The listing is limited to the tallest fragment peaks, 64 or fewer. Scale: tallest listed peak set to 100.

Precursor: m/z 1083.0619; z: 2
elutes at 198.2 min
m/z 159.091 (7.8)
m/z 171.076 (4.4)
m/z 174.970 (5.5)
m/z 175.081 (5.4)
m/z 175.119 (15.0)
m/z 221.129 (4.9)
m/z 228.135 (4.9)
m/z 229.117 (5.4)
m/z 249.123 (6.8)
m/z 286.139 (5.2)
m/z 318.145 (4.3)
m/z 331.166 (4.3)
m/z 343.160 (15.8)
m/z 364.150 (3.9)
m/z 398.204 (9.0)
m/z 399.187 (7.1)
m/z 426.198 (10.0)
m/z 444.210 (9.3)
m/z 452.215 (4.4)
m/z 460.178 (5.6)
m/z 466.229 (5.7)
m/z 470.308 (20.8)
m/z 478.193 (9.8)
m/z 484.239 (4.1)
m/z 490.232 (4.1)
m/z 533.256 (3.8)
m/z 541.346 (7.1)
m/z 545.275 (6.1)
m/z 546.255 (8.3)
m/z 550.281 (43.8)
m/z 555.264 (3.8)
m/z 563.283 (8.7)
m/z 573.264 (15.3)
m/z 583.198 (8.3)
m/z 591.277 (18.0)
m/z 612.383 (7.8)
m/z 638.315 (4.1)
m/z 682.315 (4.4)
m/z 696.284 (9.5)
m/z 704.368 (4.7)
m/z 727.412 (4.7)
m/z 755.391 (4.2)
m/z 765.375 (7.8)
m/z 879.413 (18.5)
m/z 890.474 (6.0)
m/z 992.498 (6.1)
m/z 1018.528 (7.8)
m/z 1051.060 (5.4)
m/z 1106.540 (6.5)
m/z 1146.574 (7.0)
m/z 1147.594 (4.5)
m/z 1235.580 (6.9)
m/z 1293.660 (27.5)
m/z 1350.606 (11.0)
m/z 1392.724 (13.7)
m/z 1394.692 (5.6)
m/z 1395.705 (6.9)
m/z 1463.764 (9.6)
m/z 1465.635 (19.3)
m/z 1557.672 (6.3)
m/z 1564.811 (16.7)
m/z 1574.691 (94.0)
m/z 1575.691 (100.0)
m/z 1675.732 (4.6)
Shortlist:
  VSIDSVTAVFQQYDAAPVVR (99%)
Modified residues: none
Monoisotopic mass: 2164.1164 Da
Matched intensity: 22%
Backbone bonds with an ion: 11 of 19
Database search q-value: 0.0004
Precursor neutral mass: 2164.109 Da
Interpreted peaks:
m/z 159.091 (7.8) <unknown>
m/z 171.076 (4.4) <unknown>
m/z 174.970 (5.5) <unknown>
m/z 175.081 (5.4) <unknown>
m/z 175.119 (15.0) <y1>
m/z 221.129 (4.9) <unknown>
m/z 228.135 (4.9) <unknown>
m/z 229.117 (5.4) <unknown>
m/z 249.123 (6.8) <unknown>
m/z 286.139 (5.2) <unknown>
m/z 318.145 (4.3) <unknown>
m/z 331.166 (4.3) <unknown>
m/z 343.160 (15.8) <unknown>
m/z 364.150 (3.9) <unknown>
m/z 398.204 (9.0) <unknown>
m/z 399.187 (7.1) <unknown>
m/z 426.198 (10.0) <unknown>
m/z 444.210 (9.3) <unknown>
m/z 452.215 (4.4) <unknown>
m/z 460.178 (5.6) <unknown>
m/z 466.229 (5.7) <unknown>
m/z 470.308 (20.8) <y4>
m/z 478.193 (9.8) <int QYDA>
m/z 484.239 (4.1) <b5-H2O>
m/z 490.232 (4.1) <unknown>
m/z 533.256 (3.8) <unknown>
m/z 541.346 (7.1) <y5>
m/z 545.275 (6.1) <unknown>
m/z 546.255 (8.3) <unknown>
m/z 550.281 (43.8) <unknown>
m/z 555.264 (3.8) <unknown>
m/z 563.283 (8.7) <unknown>
m/z 573.264 (15.3) <unknown>
m/z 583.198 (8.3) <unknown>
m/z 591.277 (18.0) <unknown>
m/z 612.383 (7.8) <y6>
m/z 638.315 (4.1) <unknown>
m/z 682.315 (4.4) <unknown>
m/z 696.284 (9.5) <unknown>
m/z 704.368 (4.7) <unknown>
m/z 727.412 (4.7) <y7>
m/z 755.391 (4.2) <b8-H2O>
m/z 765.375 (7.8) <unknown>
m/z 879.413 (18.5) <unknown>
m/z 890.474 (6.0) <y8>
m/z 992.498 (6.1) <unknown>
m/z 1018.528 (7.8) <y9>
m/z 1051.060 (5.4) <unknown>
m/z 1106.540 (6.5) <unknown>
m/z 1146.574 (7.0) <unknown>
m/z 1147.594 (4.5) <b11>
m/z 1235.580 (6.9) <unknown>
m/z 1293.660 (27.5) <y11>
m/z 1350.606 (11.0) <unknown>
m/z 1392.724 (13.7) <y12>
m/z 1394.692 (5.6) <unknown>
m/z 1395.705 (6.9) <unknown>
m/z 1463.764 (9.6) <y13>
m/z 1465.635 (19.3) <unknown>
m/z 1557.672 (6.3) <unknown>
m/z 1564.811 (16.7) <y14>
m/z 1574.691 (94.0) <unknown>
m/z 1575.691 (100.0) <unknown>
m/z 1675.732 (4.6) <unknown>

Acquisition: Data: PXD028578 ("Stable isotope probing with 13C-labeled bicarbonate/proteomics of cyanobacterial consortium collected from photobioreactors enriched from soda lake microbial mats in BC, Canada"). Sample origin: Phormidium sp. OSCR. Sample conditions: material: cell pellet; treatment: 13C-bicarbonate (2% 13C); setting: stirred photobioreactor, 16:8 h light:dark. Proteolytic enzyme: trypsin. Instrument: Q Exactive (fragmentation by HCD).